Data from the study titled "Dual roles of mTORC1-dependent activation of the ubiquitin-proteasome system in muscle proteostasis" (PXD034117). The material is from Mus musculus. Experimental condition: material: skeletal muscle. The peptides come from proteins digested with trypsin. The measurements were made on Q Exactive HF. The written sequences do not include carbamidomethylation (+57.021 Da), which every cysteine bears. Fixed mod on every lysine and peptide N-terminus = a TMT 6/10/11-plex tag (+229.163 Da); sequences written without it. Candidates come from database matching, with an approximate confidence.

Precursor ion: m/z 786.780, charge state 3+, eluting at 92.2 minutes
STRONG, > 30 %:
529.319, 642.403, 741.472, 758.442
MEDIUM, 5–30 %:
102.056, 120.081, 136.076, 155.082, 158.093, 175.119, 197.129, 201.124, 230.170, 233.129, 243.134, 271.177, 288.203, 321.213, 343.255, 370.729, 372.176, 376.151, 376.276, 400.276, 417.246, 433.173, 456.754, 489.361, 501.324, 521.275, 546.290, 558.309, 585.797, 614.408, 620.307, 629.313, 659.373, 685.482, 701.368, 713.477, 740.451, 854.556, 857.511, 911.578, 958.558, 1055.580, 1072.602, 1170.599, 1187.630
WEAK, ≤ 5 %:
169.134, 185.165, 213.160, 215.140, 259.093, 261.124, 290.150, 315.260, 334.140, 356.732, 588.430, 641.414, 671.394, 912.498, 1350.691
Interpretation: LGELVLGPYDNTVVLEELR, 99%
Theoretical neutral mass: 2357.3045 Da
Intensity explained: 76%
Cleavages seen: 18 of 18
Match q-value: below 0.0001
From protein: Collagen alpha-1(XII) chain (Col12a1, Q60847)
Species: Mus musculus
Precursor neutral mass: 2357.318 Da
Residues whose order the peaks leave open: none
Peaks accounted for:
* 642.403 = b(4)
* 741.472 = b(5)
* 529.319 = b(3)
* 758.442 = y(6)
* 911.578 = b(7)
* 854.556 = b(6)
* 136.076 = immonium Y
* 288.203 = y(2)
* 233.129 = internal PY-CO
* 175.119 = y(1)
* 230.170 = whole tag
* 857.511 = y(7)
* 659.373 = y(5)
* 614.408 = a(4)
* 713.477 = a(5)
* 376.151 = internal PYD
* 155.082 = internal GP
* 417.246 = y(3)
* 1072.602 = y(9)
* 501.324 = a(3)
* 1187.630 = y(10)
* 546.290 = y(4)
* 958.558 = y(8)
* 343.255 = b(1)
* 433.173 = internal GPYD
* 1170.599 = y(10)-NH3
* 1055.580 = y(9)-NH3
* 158.093 = y(1)-NH3
* 102.056 = immonium E
* 400.276 = b(2)
* 243.134 = internal EL
* 271.177 = y(2)-NH3
* 372.176 = internal LEE
* 201.124 = internal TV
* 315.260 = a(1)
* 261.124 = internal PY
* 259.093 = internal EE
* 215.140 = internal EL-CO
* 1350.691 = y(11)
* 213.160 = internal LV
* 185.165 = internal LV-CO